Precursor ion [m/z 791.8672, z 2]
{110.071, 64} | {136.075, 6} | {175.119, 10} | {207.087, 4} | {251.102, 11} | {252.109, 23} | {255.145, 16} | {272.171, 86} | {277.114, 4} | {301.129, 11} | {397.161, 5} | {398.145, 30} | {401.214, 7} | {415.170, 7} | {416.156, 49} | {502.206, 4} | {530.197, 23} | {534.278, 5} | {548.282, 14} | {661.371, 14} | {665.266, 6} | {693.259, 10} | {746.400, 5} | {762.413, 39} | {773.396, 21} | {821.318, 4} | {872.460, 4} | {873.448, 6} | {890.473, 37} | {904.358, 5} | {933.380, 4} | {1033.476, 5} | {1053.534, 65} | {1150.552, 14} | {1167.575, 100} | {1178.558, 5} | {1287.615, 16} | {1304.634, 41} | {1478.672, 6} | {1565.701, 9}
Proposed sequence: DYHNYQTLFEPR 0.99
Chemical formula: C72H99N19O22
Mass error: -0.9 ppm
Bond coverage: 10 of 11
Order taken from the database: D1-Y2
Assignments:
mz,ion
110.071,immonium H
136.075,immonium Y
175.119,y1
251.102,a2
252.109,internal HN
255.145,y2-17
272.171,y2
301.129,internal YH
398.145,b3-18
401.214,y3
415.170,internal YHN
416.156,b3
502.206,a4
530.197,b4
548.282,y4
661.371,y5
665.266,a5
693.259,b5
762.413,y6
821.318,b6
872.460,y7-18
873.448,y7-17
890.473,y7
904.358,b7-18
1053.534,y8
1150.552,y9-17
1167.575,y9
1287.615,y10-17
1304.634,y10

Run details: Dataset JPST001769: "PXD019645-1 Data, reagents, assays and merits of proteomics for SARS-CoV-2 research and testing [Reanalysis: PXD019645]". The protease used was trypsin. What were the spectra measured on? Orbitrap Fusion Lumos.